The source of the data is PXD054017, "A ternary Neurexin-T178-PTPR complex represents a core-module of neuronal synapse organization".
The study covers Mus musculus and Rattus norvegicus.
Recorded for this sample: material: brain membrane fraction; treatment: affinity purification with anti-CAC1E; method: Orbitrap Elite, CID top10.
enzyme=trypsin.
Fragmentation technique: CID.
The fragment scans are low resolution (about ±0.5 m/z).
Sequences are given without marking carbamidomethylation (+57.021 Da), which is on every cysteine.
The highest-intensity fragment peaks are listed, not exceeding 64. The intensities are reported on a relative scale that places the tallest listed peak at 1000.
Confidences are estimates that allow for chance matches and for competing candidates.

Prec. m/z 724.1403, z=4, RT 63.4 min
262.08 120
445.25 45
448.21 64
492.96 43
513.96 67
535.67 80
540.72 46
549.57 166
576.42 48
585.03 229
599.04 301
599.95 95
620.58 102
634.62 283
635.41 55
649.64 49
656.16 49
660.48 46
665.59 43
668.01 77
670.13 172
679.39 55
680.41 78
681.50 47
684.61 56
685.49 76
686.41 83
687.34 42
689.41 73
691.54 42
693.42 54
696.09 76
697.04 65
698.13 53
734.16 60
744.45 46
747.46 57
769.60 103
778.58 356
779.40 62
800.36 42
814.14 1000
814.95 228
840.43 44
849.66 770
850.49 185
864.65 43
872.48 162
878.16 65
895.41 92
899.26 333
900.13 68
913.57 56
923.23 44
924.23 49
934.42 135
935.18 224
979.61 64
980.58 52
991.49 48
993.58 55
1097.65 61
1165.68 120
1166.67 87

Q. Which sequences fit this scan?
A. KGEKLDEILAVAAEPTLRPDIADADSR
P(correct): 99%

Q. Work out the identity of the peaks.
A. 262.08 y(2)+, 448.21 y(4)+, 549.57 b(10)++, 599.04 b(11)++, 634.62 b(12)++, 670.13 b(13)++, 747.46 y(7)+, 769.60 y(14)-H2O++, 778.58 y(14)++, 800.36 b(7)+, 814.14 y(15)++, 849.66 y(16)++, 895.41 b(8)-H2O+, 899.26 y(17)++, 913.57 b(8)+, 934.42 y(18)++, 1097.65 b(10)+

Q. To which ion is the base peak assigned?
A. At m/z 814.14: y(15)++, corresponding to the last 15 residues (AEPTLRPDIADADSR), charge 2+.

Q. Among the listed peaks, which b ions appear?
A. b7, b8, b10, b11, b12 and b13.